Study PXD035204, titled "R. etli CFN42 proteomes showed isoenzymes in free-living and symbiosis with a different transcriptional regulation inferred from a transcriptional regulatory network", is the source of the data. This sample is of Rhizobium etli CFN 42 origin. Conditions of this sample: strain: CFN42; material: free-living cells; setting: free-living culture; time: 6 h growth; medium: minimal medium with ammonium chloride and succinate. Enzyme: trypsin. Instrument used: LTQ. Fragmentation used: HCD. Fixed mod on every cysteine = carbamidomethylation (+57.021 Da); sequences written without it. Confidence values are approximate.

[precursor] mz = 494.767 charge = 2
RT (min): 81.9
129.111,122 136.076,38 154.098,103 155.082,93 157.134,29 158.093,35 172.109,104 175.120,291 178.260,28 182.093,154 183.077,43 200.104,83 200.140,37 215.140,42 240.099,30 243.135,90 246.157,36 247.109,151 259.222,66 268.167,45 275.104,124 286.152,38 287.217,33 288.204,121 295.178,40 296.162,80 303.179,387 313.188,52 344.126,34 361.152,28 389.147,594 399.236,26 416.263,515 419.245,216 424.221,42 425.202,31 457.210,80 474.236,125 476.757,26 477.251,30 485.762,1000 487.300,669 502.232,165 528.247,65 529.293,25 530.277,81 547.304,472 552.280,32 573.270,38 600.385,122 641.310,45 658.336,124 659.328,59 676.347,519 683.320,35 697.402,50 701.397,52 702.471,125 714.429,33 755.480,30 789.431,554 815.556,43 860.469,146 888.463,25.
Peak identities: y1 (175.120); y2 (288.204); y3 (419.245); y4 (547.304); y5 (676.347); y6 (789.431); y7 (860.469); b2 (200.104); b3 (313.188); y1-NH3 (158.093); y4-H2O (529.293); y4-NH3 (530.277); y5-H2O (658.336); b2-H2O (182.093); b2-NH3 (183.077); b3-H2O (295.178); b3-NH3 (296.162); b4-H2O (424.221); b4-NH3 (425.202); b5-H2O (552.280); b6-H2O (683.320); a2 (172.109); p-H2O²⁺ (485.762); internal LE-CO (215.140); internal LE (243.135); internal LEQM (502.232)
ID: QALEQMLR
Estimated confidence: confident
Formula: C41H73N13O13S; Cleavages seen: 7 of 7; Protein match: Hypothetical conserved protein (RHE_PE00394, Q2K135); Position in protein: 90-97; Protein's organism: Rhizobium etli; Neutral mass: 987.519 Da; Stretches of unproven order: none